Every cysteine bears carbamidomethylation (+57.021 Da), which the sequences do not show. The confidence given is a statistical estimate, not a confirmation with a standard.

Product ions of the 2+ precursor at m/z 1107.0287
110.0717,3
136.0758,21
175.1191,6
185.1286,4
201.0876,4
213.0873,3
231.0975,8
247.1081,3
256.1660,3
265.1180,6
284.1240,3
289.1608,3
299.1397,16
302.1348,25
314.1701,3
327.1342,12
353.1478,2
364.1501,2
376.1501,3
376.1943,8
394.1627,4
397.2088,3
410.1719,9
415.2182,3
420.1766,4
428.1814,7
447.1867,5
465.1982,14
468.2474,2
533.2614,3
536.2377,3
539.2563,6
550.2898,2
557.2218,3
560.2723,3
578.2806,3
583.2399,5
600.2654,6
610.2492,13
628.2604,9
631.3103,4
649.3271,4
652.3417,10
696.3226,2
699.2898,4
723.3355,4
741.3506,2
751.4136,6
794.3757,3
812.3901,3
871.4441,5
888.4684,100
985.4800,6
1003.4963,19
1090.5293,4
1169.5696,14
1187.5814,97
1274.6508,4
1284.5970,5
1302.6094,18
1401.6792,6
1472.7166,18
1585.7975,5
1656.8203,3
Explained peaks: y7+ = 888.4684 | y10+ = 1187.5814 | int TEA = 302.1348 | immonium Y = 136.0758 | y8+ = 1003.4963 | y11+ = 1302.6094 | y13+ = 1472.7166 | a2+ = 299.1397 | y10-H2O+ = 1169.5696 | int YTEA = 465.1982 | b5-H2O+ = 610.2492 | b2+ = 327.1342 | y5+ = 652.3417 | b5+ = 628.2604 | b3-H2O+ = 410.1719 | y3+ = 376.1943 | int TE = 231.0975 | b3+ = 428.1814 | y4+ = 539.2563 | y6+ = 751.4136 | a5+ = 600.2654 | y12+ = 1401.6792 | y1+ = 175.1191 | y8-H2O+ = 985.4800 | int YT = 265.1180 | y14+ = 1585.7975 | y7-NH3+ = 871.4441 | y11-H2O+ = 1284.5970 | b6-H2O+ = 723.3355 | y9+ = 1090.5293 | int EA = 201.0876 | int YTE = 394.1627 | int AI = 185.1286 | int PSN(deam)HVL = 649.3271 | int TEAI = 415.2182 | b7-H2O+ = 794.3757 | int TEA-H2O = 284.1240 | b7+ = 812.3901 | y15+ = 1656.8203 | int AIA = 256.1660 | int YTE-H2O = 376.1501 | int YT-H2O = 247.1081 | int DP = 213.0873 | y2+ = 289.1608 | b4+ = 557.2218 | immonium H = 110.0717 | int EAI = 314.1701 | b6+ = 741.3506
Sequence: YYTEAIAVDPSN(deam)HVLYSNR [99%]
Modifications: deamidation on N12
Elemental formula: C99H145N25O33
Error: -0.4 ppm
Matched intensity: 91%
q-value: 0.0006
Measured neutral mass: 2212.043 Da

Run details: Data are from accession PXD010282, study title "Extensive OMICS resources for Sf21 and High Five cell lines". The study's record names Spodoptera frugiperda and Trichoplusia ni. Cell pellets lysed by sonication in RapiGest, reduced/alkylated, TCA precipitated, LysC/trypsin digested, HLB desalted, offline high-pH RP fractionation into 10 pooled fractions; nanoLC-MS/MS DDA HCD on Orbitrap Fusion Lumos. Recorded for this sample: strain: Sf21; material: cells; extract: tryptic peptides, high pH reversed-phase prefractionated; method: MaxQuant Andromeda peak list, HCD FTMS. Proteolysis: trypsin. Processing: isotope clusters collapsed and converted to charge 1; other peaks left as measured.